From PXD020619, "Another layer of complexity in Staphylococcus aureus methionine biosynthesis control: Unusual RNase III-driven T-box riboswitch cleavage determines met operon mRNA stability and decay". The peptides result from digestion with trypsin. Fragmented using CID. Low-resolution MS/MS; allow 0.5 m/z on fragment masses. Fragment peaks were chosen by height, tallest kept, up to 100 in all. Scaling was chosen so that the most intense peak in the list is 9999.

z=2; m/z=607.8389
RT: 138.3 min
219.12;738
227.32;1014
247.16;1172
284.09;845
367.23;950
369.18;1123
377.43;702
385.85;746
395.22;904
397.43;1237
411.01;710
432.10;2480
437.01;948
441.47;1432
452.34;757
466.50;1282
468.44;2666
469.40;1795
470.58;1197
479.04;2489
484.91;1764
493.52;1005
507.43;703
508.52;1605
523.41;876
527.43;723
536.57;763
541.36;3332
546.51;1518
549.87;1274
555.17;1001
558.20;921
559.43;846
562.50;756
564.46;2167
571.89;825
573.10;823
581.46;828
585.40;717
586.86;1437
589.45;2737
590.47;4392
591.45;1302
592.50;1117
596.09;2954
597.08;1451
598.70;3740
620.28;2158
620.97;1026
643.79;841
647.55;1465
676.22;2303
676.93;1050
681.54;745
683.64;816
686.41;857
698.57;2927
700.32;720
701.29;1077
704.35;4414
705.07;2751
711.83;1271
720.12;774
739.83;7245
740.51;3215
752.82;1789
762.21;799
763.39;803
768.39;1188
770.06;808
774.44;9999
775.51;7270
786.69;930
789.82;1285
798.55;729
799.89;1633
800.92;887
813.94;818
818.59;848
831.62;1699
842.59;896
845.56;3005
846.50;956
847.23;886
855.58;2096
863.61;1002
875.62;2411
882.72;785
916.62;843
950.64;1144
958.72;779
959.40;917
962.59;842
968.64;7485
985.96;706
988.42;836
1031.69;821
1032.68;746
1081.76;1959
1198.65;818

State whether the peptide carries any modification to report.
No, there is none to report.

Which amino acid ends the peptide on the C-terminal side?
D (aspartate).

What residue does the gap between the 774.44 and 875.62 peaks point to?
The residue matching the gap of 101.18 is threonine (T), residue mass 101.05.

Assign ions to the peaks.
m/z 247.16: y2
m/z 546.51: y5
m/z 774.44: y7
m/z 875.62: y8
m/z 227.32: b2
m/z 441.47: b4
m/z 798.55: b7
m/z 855.58: b8
m/z 968.64: b9
m/z 1081.76: b10
m/z 950.64: b9-18
m/z 598.70: precursor-18^2

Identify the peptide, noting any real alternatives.
IIITPMEGLLD
Certainty: firm

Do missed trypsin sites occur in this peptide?
There are none.

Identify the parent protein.
Ribosome maturation factor RimM (rimM, A6QGD9), residues 157 to 167.